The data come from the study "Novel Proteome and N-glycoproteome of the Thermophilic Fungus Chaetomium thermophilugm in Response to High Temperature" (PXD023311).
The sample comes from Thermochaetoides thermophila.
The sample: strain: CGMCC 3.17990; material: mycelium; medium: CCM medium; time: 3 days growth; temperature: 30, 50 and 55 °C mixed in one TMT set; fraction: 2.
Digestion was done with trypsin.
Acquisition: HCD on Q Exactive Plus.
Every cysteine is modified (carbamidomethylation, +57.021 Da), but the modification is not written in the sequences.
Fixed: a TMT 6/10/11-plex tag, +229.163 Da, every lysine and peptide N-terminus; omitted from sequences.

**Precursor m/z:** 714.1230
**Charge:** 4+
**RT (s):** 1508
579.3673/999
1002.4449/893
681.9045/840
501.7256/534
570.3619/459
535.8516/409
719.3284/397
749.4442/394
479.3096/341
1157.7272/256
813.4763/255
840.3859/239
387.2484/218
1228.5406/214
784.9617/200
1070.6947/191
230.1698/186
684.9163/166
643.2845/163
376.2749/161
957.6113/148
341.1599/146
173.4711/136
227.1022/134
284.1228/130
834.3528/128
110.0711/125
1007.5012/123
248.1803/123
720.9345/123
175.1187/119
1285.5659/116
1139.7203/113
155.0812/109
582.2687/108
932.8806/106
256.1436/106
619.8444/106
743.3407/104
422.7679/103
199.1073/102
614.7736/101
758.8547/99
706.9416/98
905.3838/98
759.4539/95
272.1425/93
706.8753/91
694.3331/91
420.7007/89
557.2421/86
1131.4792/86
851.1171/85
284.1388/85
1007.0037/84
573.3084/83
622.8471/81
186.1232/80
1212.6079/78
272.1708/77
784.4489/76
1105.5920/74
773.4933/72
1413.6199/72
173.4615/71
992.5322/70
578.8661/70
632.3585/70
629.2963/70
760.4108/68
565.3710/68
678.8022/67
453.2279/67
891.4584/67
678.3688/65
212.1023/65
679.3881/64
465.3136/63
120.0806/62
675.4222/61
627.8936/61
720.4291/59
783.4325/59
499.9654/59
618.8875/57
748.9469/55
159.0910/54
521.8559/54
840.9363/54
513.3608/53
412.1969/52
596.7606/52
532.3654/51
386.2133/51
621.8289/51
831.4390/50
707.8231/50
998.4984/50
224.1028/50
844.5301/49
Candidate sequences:
1. KADALLSPWGAGPEPADHEFMR	0.99
Molecular formula: C123[13C]8H199N31[15N]2O36S
Precursor error: -2.0 ppm
Matched intensity: 64%
Backbone bonds with an ion: 18 of 21
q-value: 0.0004
Protein: GTPase-activating protein gyp2-like protein (CTHT_0007900, G0RZW8)
Location: 690-711
Species: Chaetomium thermophilum
Observed mass: 2852.463 Da
Order taken from the database: K1-D3, F20-M21
Identified fragments: Imm-H = 110.0711; Imm-F = 120.0806; internal-GP = 155.0812; Imm-W = 159.0910; y1 = 175.1187; internal-PE-CO = 199.1073; internal-PE = 227.1022; intact tag = 230.1698; internal-PW-CO = 256.1436; internal-GPE = 284.1228; internal-PW = 284.1388; internal-PWG = 341.1599; b3(2+) = 387.2484; internal-PWGA = 412.1969; b4(2+) = 422.7679; y3 = 453.2279; b5(2+) = 479.3096; y8(2+) = 501.7256; b6(2+) = 535.8516; y9-H2O(2+) = 557.2421; b7-H2O(2+) = 570.3619; b7(2+) = 579.3673; y4 = 582.2687; y10(2+) = 614.7736; b8-H2O(2+) = 618.8875; b8(2+) = 627.8936; y11(2+) = 643.2845; y12(2+) = 678.8022; y19(3+) = 694.3331; y5 = 719.3284; b9(2+) = 720.9345; b10(2+) = 749.4442; b3 = 773.4933; b11(2+) = 784.9617; b12(2+) = 813.4763; y6 = 834.3528; b4 = 844.5301; y7 = 905.3838; b5 = 957.6113; y8 = 1002.4449; b6 = 1070.6947; y9 = 1131.4792; b7-H2O = 1139.7203; b7 = 1157.7272; y10 = 1228.5406; y11 = 1285.5659; y13 = 1413.6199